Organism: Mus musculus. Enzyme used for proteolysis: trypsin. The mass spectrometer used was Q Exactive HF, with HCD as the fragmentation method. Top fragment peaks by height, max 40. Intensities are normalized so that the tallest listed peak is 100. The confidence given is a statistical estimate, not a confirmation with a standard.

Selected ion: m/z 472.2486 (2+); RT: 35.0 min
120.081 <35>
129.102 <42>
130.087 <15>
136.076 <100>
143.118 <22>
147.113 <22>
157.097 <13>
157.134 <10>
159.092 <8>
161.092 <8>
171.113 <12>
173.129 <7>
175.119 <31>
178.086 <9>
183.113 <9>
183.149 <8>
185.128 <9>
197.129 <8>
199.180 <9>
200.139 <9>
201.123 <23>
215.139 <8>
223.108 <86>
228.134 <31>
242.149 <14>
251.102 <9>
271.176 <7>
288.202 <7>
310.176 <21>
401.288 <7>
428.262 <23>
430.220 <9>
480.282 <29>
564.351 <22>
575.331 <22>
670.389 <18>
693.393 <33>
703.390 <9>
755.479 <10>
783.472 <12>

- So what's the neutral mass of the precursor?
  942.483 Da = 2 × (m/z − 1.00728).

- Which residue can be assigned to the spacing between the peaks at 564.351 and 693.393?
  The gap comes to 129.042. The residue that fits is glutamate (E), residue mass 129.043.

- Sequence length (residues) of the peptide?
  Length: 7 residues.

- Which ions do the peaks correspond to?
  y1 +R = 175.119 | y2 +L = 288.202 | y3 +L = 401.288 | y4 +Y = 564.351 | y5 +E = 693.393 | b2 +SY = 251.102 | y2-NH3 = 271.176 | a2 = 223.108 | imm(Y) = 136.076

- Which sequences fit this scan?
  - SYEYLLR (99%)

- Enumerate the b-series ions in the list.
  b2.

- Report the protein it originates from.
  Solute carrier family 25 member 45 (Slc25a45, Q8CFJ7), residues 279 to 285.

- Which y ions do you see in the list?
  y1, y2, y3, y4 and y5.